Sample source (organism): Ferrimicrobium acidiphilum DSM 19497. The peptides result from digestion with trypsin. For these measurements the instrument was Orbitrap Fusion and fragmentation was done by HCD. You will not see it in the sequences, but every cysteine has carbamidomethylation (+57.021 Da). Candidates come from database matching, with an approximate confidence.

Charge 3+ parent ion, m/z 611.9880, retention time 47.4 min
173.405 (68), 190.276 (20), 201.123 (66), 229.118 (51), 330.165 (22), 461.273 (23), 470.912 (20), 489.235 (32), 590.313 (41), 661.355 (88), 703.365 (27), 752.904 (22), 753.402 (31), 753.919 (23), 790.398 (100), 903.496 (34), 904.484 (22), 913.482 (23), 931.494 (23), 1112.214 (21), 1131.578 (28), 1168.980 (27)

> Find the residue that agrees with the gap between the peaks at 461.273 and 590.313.
The gap equals 129.040 and corresponds to glutamate (E), which has a residue mass of 129.043.

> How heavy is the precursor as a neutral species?
1832.942 Da. Working: subtract the proton mass 1.00728 from the m/z, then multiply by 3.

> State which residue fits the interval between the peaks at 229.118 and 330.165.
Delta = 101.047; match: threonine (T) (residue mass 101.048).

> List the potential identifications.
{"DLTPYLDLIEAETNVK": "confident, 99%"}

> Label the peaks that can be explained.
201.123 -> a2 | 229.118 -> b2 | 330.165 -> b3 | 461.273 -> y4 | 489.235 -> internal PYLD | 590.313 -> y5 | 661.355 -> y6 | 703.365 -> b6 | 752.904 -> y13^2 | 753.402 -> y13^2+i | 790.398 -> y7 | 903.496 -> y8 | 913.482 -> b8-H2O | 931.494 -> b8 | 1131.578 -> y10